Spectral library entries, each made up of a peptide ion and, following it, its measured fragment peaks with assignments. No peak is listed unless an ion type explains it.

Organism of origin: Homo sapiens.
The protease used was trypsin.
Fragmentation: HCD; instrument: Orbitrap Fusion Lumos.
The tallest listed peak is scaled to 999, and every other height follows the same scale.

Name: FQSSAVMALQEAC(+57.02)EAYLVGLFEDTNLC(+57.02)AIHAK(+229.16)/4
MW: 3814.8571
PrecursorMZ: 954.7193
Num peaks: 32
120.080 340 imm F
136.075 356 imm Y
230.169 126 cleaved tag
258.108 90 internal QE
270.181 103 internal LVG
276.134 230 b_2
277.118 97 internal FE
290.080 125 internal C(+57.02)E
361.117 277 internal EAC(+57.02)
376.275 464 y_1
392.144 88 internal FED
442.227 76 internal ALQE
447.313 582 y_2
464.765 110 y_6^2+
521.309 72 y_7^2+
584.371 999 y_3
620.303 135 b_6
628.853 173 y_9^2+
686.367 131 y_10^2+
697.455 293 y_4
750.888 231 y_11^2+
768.490 295 y_5
822.379 147 b_8
824.422 303 y_12^2+
880.964 85 y_13^2+
909.474 382 y_14^2+
928.521 497 y_6
935.461 89 b_9
959.007 127 y_15^2+
1041.602 185 y_7
1155.642 121 y_8
1256.700 103 y_9
Certainty: 0.99

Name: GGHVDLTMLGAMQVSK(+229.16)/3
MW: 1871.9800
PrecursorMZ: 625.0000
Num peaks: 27
110.071 55 imm H
230.170 126 cleaved tag
252.109 77 b_3
260.106 111 internal MQ
336.716 71 y_4-H2O^2+
351.178 46 b_4
376.276 252 y_1
463.308 999 y_2
466.205 64 b_5
491.246 57 b_10^2+
562.377 535 y_3
579.289 67 b_6
662.328 90 b_7-H2O
672.421 32 y_4-H2O
673.409 153 y_4-NH3
680.336 113 b_7
690.436 247 y_4
793.367 134 b_8-H2O
811.379 186 b_8
821.474 75 y_5
924.462 84 b_9
949.529 40 y_7
981.483 182 b_10
1024.521 35 a_11
1034.510 37 b_11-H2O
1052.518 255 b_11
1183.559 37 b_12
Certainty: 0.99